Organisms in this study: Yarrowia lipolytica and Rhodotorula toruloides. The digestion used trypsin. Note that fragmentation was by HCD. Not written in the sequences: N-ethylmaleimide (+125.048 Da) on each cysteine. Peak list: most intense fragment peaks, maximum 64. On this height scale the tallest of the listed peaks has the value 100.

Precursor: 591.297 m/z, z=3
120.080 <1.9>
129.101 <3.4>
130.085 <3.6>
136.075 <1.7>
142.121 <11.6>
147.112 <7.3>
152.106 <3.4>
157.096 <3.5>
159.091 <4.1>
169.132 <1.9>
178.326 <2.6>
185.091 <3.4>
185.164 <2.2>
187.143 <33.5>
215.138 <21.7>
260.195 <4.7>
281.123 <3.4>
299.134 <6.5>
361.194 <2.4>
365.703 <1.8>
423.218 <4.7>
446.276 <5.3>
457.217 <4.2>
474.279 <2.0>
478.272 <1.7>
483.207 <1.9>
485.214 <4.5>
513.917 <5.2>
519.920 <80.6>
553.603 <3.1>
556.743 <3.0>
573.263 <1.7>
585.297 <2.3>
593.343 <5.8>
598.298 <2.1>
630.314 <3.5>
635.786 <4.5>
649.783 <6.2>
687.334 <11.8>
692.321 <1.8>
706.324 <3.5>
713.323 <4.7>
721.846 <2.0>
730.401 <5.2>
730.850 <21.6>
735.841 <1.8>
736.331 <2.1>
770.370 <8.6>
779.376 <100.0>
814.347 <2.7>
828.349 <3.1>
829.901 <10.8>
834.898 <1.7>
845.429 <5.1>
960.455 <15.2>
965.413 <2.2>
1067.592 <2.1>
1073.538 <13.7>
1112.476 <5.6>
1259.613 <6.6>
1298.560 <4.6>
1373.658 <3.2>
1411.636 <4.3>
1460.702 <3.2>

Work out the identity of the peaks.
120.080 imm F; 129.101 y1-H2O; 130.085 y1-NH3; 147.112 y1; 157.096 internal-PS-CO; 159.091 imm W; 185.091 internal-PS; 187.143 a2; 215.138 b2; 260.195 y2; 281.123 internal-PSN-H2O; 299.134 internal-PSN; 365.703 y5^2; 423.218 y6^2; 446.276 y3; 485.214 internal-PSNW; 519.920 y12^3; 553.603 y13^3; 585.297 parent-H2O^3; 593.343 y4; 598.298 internal-PSNWL; 630.314 y9^2; 687.334 y10^2; 713.323 internal-PSNWLD; 721.846 y11-H2O^2; 730.401 y5; 730.850 y11^2; 770.370 y12-H2O^2; 779.376 y12^2; 829.901 y13^2; 845.429 y6; 960.455 y7; 1073.538 y8; 1259.613 y9; 1373.658 y10; 1460.702 y11

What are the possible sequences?
ITPSNWLDDHFWIK (confidence 99%)